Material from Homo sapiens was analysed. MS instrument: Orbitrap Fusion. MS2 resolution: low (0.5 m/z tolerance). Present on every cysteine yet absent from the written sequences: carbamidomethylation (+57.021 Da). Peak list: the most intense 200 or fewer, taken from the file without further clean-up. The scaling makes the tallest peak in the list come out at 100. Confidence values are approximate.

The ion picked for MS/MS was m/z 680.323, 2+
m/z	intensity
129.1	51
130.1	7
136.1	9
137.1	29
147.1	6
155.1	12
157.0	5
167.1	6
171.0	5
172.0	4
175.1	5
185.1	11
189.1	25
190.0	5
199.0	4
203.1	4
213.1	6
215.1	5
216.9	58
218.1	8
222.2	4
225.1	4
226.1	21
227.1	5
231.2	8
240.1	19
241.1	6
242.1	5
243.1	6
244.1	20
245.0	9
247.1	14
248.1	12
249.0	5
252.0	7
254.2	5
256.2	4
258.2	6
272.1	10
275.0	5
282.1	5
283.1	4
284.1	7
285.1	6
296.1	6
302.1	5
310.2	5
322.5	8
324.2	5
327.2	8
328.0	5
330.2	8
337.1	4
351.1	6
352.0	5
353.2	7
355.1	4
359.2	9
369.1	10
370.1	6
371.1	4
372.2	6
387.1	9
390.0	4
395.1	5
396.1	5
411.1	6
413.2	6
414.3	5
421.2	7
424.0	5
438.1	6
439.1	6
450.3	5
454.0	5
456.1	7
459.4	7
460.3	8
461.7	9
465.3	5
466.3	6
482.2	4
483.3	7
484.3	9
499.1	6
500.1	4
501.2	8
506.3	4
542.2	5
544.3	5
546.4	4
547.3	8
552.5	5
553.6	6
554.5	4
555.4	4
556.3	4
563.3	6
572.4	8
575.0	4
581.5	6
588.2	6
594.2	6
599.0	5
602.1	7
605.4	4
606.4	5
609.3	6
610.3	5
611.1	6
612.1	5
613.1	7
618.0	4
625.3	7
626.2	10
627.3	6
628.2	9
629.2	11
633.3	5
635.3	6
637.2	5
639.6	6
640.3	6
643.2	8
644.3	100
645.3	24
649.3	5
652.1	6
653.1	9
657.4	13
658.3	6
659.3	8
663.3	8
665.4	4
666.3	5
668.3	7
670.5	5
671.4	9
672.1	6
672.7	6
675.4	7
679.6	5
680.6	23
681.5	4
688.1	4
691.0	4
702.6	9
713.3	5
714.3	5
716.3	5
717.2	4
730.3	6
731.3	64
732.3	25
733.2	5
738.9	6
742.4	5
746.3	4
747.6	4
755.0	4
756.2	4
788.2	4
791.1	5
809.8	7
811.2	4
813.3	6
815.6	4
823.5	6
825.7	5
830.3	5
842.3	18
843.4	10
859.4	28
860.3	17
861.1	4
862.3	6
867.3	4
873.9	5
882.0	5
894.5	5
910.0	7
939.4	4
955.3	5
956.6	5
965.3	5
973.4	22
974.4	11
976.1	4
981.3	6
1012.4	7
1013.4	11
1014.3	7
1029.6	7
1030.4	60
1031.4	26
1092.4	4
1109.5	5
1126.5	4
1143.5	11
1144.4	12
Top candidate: SELGNQSPSTSSR(+10) (0.99)
Protein's organism: Homo sapiens
Ions assigned: y1 (185.1), a2 (189.1), b2-H2O (199.0), b2 (216.9), y2 (272.1), a3 (302.1), b3 (330.2), y3 (359.2), b4-H2O (369.1), b4 (387.1), b5-NH3 (484.3), b5 (501.2), y5 (547.3), b6 (629.2), y6 (644.3), y6 M+1 (645.3), precursor-H2O 2+ (671.4), y7-H2O (713.3), b7 (716.3), y7 (731.3), y7 M+1 (732.3), b8 (813.3), y8-NH3 (842.3), y8-NH3 M+1 (843.4), y8 (859.4), y8 M+1 (860.3), y9 (973.4), y9 M+1 (974.4), y10-H2O (1012.4), y10-NH3 (1013.4), y10-NH3 M+1 (1014.3), y10 (1030.4), y10 M+1 (1031.4), y11 (1143.5)